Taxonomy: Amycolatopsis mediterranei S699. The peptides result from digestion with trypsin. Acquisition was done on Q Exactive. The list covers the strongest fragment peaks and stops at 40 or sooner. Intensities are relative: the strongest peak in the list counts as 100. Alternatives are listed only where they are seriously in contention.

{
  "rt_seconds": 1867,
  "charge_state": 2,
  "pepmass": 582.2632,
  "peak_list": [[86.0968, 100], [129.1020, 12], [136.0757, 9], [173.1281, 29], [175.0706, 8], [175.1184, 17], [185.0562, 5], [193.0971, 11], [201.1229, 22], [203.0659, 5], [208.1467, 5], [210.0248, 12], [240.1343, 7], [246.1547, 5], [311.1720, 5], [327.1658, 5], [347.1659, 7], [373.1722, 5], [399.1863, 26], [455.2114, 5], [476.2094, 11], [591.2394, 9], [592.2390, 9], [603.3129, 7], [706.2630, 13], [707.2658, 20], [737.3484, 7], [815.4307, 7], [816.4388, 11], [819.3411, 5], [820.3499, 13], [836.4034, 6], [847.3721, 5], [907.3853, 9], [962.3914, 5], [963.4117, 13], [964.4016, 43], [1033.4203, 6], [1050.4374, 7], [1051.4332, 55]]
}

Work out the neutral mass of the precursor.
By the relation M = (m/z − 1.00728) × 2, M is 1162.512 Da.

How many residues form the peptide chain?
Residue count: 11.

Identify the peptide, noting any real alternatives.
ISGSLDDEGDR
ID confidence: 99%

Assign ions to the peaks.
86.0968 is Imm-L/I; 173.1281 is a2; 175.1184 is y1; 201.1229 is b2; 240.1343 is b3-H2O; 327.1658 is b4-H2O; 347.1659 is y3; 373.1722 is int GSLD; 476.2094 is y4; 591.2394 is y5; 706.2630 is y6; 819.3411 is y7; 963.4117 is y9; 1033.4203 is y10-NH3; 1050.4374 is y10

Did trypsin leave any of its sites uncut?
There are none.

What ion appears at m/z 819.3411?
The ion y7 accounts for m/z 819.3411: the last 7 residues (LDDEGDR), charge 1+.